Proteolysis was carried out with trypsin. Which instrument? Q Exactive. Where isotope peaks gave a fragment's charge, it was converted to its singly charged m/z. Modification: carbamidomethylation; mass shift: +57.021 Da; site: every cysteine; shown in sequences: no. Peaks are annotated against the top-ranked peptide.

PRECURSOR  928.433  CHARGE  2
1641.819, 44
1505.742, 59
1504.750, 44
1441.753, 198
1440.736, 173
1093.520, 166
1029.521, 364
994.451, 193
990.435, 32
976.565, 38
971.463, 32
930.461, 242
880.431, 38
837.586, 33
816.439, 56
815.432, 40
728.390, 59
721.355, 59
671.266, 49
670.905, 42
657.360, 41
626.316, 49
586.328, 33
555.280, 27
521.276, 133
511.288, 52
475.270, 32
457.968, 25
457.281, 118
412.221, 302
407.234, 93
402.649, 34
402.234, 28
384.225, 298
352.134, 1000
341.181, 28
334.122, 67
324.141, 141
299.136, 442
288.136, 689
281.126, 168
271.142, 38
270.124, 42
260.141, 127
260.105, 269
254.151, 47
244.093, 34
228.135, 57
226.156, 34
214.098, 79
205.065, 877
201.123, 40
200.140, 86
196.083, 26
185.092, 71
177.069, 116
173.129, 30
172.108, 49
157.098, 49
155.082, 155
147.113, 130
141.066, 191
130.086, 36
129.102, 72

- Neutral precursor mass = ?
  The value is 1854.851 Da, the product of (m/z − 1.00728) and 2.

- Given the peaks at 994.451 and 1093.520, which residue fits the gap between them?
  Taking the difference yields 99.069, in agreement with valine (V), residue mass 99.068.

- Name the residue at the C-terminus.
  Residue: lysine (K).

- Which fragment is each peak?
    147.113 y_1 +K
  407.234 y_3 +M[Oxidation]I
  521.276 y_4 +N
  721.355 y_6 +AE
  994.451 y_9 +DSA
  1093.520 y_10 +V
  1504.750 y_14
  205.065 b_2 +M[Oxidation]G
  352.134 b_3 +F
  129.102 y_1-H2O
  130.086 y_1-NH3
  457.281 y_4-CH4SO
  657.360 y_6-CH4SO
  815.432 y_8-CH4SO
  930.461 y_9-CH4SO
  1029.521 y_10-CH4SO
  1440.736 y_14-CH4SO
  141.066 b_2-CH4SO
  288.136 b_3-CH4SO
  334.122 b_3-H2O
  177.069 a_2
  324.141 a_3
  281.126 PSN-H2O internal
  299.136 PSN internal
  412.221 PSNI internal
  511.288 PSNIV internal
  626.316 PSNIVD internal
  1505.742 y_14 iso1

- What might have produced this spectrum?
  - M[Oxidation]GFPSNIVDSAAENM[Oxidation]IK: 0.99

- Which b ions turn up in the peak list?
  b2 and b3.

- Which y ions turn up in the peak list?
  y1, y3, y4, y6, y9, y10 and y14.